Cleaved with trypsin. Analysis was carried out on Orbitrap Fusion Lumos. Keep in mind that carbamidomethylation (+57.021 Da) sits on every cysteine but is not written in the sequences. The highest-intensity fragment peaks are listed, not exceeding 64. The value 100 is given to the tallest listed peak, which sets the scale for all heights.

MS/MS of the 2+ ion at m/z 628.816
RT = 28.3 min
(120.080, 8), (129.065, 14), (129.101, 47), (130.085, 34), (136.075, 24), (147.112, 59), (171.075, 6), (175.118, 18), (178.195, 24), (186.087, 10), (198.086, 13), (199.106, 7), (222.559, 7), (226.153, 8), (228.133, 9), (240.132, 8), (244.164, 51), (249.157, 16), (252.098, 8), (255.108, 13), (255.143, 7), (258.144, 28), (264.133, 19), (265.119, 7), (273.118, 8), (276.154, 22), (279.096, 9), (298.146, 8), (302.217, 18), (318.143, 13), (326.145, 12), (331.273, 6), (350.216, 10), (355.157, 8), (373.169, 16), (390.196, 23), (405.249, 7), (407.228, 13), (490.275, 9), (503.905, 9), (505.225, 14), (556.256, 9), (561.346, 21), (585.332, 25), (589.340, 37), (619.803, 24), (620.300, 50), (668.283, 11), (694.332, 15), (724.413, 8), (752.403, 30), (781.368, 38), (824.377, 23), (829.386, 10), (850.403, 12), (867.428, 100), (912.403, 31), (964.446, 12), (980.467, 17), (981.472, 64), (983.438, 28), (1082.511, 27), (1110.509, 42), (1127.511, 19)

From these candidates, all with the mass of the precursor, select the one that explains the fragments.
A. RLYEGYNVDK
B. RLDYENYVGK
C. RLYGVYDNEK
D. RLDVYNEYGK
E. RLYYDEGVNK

C
How many b and y ions does each candidate match? 3 for A, 2 for B, 12 for C, 2 for D and 3 for E.

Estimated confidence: 99%
Matched peaks:
129.101 y1-H2O
130.085 y1-NH3
136.075 imm(Y)
147.112 y1
258.144 y2-H2O
276.154 y2
279.096 int YD
373.169 y3-NH3
390.196 y3
490.275 b4
505.225 y4
561.346 a5
589.340 b5
619.803 parent-H2O 2+
620.300 parent-NH3 2+
668.283 y5
724.413 a6
752.403 b6
824.377 y7
850.403 b7-NH3
867.428 b7
964.446 b8-NH3
981.472 b8
1082.511 y9-H2O
1110.509 b9